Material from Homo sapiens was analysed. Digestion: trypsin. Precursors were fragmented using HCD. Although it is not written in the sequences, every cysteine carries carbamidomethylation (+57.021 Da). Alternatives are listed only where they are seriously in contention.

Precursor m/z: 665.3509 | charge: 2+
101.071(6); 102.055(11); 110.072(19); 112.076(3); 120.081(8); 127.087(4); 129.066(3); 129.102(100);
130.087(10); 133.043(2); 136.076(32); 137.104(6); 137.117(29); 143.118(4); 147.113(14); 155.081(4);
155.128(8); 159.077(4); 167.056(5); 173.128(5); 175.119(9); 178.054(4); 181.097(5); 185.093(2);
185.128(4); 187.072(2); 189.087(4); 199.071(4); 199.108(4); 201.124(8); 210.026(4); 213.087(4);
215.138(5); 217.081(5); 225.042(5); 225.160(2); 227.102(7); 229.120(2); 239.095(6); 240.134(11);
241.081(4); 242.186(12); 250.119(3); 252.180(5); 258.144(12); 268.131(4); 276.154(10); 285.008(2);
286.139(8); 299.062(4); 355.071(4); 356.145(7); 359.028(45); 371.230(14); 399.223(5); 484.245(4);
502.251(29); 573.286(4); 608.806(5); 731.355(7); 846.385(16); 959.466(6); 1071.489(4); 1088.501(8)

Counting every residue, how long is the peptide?
12 residues.

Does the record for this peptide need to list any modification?
Yes: deamidation on N5.

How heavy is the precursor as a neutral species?
Neutral mass = 2 × (m/z − 1.00728) = 1328.687 Da.

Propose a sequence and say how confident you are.
1. LKELN(deam)GTAPEEK, almost certain

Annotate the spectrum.
imm E	102.055
y1-H2O	129.102
y1-NH3	130.087
y1	147.113
b2-NH3	225.160
b2	242.186
y2-H2O	258.144
y2	276.154
int(LN(deam)G)	286.139
int(PEE)	356.145
b3	371.230
y4-H2O	484.245
y4	502.251
y5	573.286
y11++	608.806
y7	731.355
y8	846.385
y9	959.466
y10-NH3	1071.489
y10	1088.501

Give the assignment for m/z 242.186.
The identity of the m/z 242.186 peak is b2: the first 2 residues (LK), charge 1+.

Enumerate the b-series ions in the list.
b2 and b3.

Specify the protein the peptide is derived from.
Phospholipase A-2-activating protein (PLAA, Q9Y263), residues 555 to 566.

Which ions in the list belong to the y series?
y1, y2, y4, y5, y7, y8, y9, y10 and y11.